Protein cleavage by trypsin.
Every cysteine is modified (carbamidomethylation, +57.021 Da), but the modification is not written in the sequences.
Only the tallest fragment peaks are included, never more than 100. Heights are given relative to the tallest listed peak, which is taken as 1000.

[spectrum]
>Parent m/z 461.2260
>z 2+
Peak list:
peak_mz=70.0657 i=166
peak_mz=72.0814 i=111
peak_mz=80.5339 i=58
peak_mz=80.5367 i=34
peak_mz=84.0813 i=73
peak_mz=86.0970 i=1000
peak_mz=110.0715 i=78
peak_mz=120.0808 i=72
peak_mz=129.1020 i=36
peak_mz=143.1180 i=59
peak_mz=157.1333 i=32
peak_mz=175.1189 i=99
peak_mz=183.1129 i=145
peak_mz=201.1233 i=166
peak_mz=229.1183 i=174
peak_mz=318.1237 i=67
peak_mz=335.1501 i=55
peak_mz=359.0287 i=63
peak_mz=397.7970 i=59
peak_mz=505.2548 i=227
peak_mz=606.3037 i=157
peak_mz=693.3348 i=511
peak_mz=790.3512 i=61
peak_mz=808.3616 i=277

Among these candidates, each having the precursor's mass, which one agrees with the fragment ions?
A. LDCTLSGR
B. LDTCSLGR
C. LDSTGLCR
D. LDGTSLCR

C

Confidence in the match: very strong
Assigned peaks: 86.0970 imm(L/I); 175.1189 y1; 201.1233 a2; 229.1183 b2; 318.1237 y2-17; 335.1501 y2; 505.2548 y4; 606.3037 y5; 693.3348 y6; 790.3512 y7-18; 808.3616 y7